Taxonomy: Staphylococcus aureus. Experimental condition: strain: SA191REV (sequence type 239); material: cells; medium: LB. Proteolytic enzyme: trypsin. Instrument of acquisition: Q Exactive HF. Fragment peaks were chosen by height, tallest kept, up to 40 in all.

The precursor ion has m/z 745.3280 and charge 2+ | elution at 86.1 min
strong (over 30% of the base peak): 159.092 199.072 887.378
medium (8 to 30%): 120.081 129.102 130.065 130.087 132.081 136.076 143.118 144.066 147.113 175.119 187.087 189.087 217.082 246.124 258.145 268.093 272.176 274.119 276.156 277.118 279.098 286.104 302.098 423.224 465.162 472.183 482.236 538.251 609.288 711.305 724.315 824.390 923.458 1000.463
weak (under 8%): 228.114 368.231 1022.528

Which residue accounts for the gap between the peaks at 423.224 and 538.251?
The separation is 115.027, consistent with aspartate (D) at residue mass 115.027.

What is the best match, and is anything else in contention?
DTSWIYDADFEK (confidence 0.99)

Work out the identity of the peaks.
159.092 -> immonium W | 887.378 -> y7 | 199.072 -> b2-H2O | 120.081 -> immonium F | 136.076 -> immonium Y | 274.119 -> internal SW | 423.224 -> y3 | 609.288 -> y5 | 286.104 -> b3-H2O | 246.124 -> internal SW-CO | 147.113 -> y1 | 1000.463 -> y8 | 129.102 -> y1-H2O | 465.162 -> internal YDAD | 189.087 -> a2 | 724.315 -> y6 | 258.145 -> y2-H2O | 538.251 -> y4 | 302.098 -> internal DAD | 276.156 -> y2 | 279.098 -> internal YD | 217.082 -> b2 | 472.183 -> b4-H2O | 130.087 -> y1-NH3 | 277.118 -> internal FE